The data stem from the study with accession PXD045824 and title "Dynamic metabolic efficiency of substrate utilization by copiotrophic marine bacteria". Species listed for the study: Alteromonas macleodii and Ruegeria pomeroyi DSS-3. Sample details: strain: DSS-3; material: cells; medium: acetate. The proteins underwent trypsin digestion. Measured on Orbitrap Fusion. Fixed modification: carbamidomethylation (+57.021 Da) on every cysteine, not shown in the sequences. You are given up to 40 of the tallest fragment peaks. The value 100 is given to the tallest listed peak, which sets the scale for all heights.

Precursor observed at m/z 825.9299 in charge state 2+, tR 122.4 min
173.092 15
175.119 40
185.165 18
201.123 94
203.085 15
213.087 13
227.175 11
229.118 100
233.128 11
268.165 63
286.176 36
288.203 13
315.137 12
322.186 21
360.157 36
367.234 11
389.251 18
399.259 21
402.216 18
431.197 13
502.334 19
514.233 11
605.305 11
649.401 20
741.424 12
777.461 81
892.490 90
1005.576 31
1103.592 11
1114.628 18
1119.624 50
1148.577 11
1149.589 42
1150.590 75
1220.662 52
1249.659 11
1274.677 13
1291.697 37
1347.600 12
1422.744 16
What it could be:
- DIMATNLDGAFLTIR: firm
Modified residues: none
Chemical formula: C72H119N19O23S
Intensity explained: 64%
Backbone bonds with an ion: 12 of 14
Source protein: D-beta-hydroxybutyrate dehydrogenase (bdh-2, Q5LPM5)
Residues: 102-116
Species: Ruegeria pomeroyi
Precursor neutral mass: 1649.845 Da
Annotated peaks:
173.092	internal AT
175.119	y1
201.123	a2
203.085	internal MA
229.118	b2
288.203	y2
360.157	b3
389.251	y3
431.197	b4
502.334	y4
514.233	b5-18
649.401	y5
777.461	y7
892.490	y8
1005.576	y9
1119.624	y10
1220.662	y11
1274.677	y12-17
1291.697	y12
1422.744	y13